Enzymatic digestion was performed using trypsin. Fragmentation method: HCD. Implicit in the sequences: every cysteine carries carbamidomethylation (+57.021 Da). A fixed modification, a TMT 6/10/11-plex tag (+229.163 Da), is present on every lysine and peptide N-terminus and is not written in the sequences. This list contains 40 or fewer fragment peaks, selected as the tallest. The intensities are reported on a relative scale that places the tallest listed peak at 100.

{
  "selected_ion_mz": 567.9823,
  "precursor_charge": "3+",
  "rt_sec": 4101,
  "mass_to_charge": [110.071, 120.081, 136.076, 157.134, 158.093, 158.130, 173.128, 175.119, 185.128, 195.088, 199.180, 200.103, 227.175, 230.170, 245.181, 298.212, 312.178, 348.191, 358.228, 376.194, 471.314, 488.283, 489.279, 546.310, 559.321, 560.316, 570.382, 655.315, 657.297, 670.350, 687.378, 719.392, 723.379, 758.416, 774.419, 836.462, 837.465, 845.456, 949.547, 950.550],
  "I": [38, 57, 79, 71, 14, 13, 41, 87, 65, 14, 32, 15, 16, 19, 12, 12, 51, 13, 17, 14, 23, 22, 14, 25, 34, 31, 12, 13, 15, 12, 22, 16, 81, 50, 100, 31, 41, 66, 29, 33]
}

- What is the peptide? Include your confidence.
  1. QTSLDAVAQAVVDR [99%]

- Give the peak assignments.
  158.093 -> y1-NH3; 175.119 -> y1; 230.170 -> cleaved tag; 358.228 -> b1; 488.283 -> y4; 546.310 -> b3; 559.321 -> y5; 670.350 -> y6-NH3; 687.378 -> y6; 758.416 -> y7; 774.419 -> b5; 845.456 -> b6

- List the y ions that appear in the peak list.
  y1, y4, y5, y6 and y7.

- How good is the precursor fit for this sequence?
  The computed m/z is 567.9826; the error is therefore -0.5 ppm.